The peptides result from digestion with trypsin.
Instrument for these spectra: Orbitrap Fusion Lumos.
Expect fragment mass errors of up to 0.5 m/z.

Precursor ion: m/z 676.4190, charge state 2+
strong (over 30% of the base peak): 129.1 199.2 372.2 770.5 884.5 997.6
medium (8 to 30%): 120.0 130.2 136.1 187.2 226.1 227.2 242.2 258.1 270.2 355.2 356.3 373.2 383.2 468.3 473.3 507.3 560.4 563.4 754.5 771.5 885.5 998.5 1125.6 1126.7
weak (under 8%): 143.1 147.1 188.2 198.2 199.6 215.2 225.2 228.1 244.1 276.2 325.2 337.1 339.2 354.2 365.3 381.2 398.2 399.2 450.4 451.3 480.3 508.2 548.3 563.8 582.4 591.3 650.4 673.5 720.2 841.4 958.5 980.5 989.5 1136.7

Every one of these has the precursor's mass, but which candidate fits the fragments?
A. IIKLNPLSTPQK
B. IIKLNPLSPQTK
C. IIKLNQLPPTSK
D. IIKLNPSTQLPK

A, peptide IIKLNPLSTPQK. Matched ions (b and y): 16 for A, 14 for B, 10 for C and 13 for D.

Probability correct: 0.99
Fragment ions: 129.1 y1-H2O, 147.1 y1, 199.2 a2, 227.2 b2, 258.1 y2-NH3, 354.2 y3-H2O, 355.2 b3 or y3-NH3, 372.2 y3, 373.2 y3 isotope, 450.4 b4-H2O, 468.3 b4, 473.3 y4, 560.4 y5, 563.4 y10++, 582.4 b5, 673.5 y6, 770.5 y7, 771.5 y7 isotope, 884.5 y8, 885.5 y8 isotope, 997.6 y9, 998.5 y9 isotope, 1125.6 y10